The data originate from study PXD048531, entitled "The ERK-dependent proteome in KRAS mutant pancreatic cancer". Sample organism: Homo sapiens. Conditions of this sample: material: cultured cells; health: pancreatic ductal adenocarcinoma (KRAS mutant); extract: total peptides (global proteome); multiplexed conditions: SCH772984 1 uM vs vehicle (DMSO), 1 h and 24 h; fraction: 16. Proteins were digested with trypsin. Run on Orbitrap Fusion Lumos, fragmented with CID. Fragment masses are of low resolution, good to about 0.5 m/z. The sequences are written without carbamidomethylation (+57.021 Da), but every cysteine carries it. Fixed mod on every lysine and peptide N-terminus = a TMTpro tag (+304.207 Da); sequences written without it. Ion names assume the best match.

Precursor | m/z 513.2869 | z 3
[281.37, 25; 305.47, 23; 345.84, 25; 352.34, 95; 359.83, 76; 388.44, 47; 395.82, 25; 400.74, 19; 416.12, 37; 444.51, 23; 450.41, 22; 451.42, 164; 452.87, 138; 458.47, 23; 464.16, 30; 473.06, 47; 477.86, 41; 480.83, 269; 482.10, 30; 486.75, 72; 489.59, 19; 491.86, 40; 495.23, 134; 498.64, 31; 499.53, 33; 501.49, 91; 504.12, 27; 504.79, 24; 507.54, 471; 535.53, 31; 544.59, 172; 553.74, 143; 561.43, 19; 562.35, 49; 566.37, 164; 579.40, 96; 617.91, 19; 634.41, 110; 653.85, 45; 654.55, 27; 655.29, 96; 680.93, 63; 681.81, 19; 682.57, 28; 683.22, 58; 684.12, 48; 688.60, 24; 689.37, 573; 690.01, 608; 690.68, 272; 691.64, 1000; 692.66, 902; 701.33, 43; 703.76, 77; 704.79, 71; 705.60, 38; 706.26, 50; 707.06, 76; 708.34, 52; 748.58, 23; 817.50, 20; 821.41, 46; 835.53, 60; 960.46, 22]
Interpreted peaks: y1 +K 451.42 | y2 +D 566.37 | y3++ +H 352.34 | y4++ +S 395.82 | y5++ +N 452.87 | b3 +TLD 634.41 | b4 +N 748.58 | b5 +S 835.53 | b7++ +HD 544.59 | b5-H2O 817.50 | y6-H2O++ or b2-H2O 501.49 | p-H2O+++ 507.54
Best candidate: TLDNSHDK (prob. 0.99)
Formula: C53[13C]14H110N14[15N]4O22
Calculated monoisotopic mass: 1536.8393 Da
Share of listed intensity explained: 21%
Bonds covered: 5 of 7
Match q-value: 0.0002
From protein: Isoform 2 of Tetratricopeptide repeat protein 17 (TTC17, Q96AE7-2)